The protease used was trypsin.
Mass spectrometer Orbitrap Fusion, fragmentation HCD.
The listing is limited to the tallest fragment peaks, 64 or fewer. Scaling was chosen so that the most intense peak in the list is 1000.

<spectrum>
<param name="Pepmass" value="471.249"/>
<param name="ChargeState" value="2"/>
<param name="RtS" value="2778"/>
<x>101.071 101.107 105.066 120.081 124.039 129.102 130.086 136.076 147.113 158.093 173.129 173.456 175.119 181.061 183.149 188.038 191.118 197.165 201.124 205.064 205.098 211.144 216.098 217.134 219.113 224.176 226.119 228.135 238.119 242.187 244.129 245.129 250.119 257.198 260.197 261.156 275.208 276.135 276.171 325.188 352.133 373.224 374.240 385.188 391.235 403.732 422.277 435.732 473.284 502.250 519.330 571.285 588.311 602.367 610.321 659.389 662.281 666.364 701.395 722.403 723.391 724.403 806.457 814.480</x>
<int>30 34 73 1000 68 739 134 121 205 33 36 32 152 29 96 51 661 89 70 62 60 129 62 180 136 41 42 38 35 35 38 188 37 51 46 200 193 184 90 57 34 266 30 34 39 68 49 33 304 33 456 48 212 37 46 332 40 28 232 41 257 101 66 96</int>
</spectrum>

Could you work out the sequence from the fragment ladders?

Neutral mass 940.483 Da (precursor m/z 471.249, 2+).

Beginning at water plus a proton (19.018), read the y ions from the C-terminus:
y1 147.113: +128.095 = K
y2 275.208: +128.095 = K
y3 422.277: +147.069 = F
y4 519.330: +97.053 = P
y5 666.364: +147.034 = M(+15.99)
y6 723.391: +57.027 = G
Taking the last y ion from MH+ leaves 218.10 = perhaps A + F (order unknown)

b series, N-terminal residue first, counted from a proton (1.007):
b2 219.113: +218.106 = perhaps A + F (order unknown)
b3 276.135: +57.022 = G

Result: <218.106>GM(ox)PFKK, incomplete where a mass is shown.

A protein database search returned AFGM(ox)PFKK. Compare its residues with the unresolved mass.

The gap of 218.106 is AF, calculated 218.106.
Its calculated mass is 940.484 Da, and the precursor gives 940.483.

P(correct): 99%
What each peak is:
101.11	K immonium
120.08	F immonium
129.10	y1-H2O
130.09	y1-NH3
147.11	y1
191.12	a2
219.11	b2
257.20	y2-H2O
275.21	y2
276.14	b3
352.13	FGM(ox) internal
373.22	PFK internal
403.73	y7-CH4SO 2+
422.28	y3
435.73	y7 2+
519.33	y4
602.37	y5-CH4SO
659.39	y6-CH4SO
666.36	y5
723.39	y6
806.46	y7-CH4SO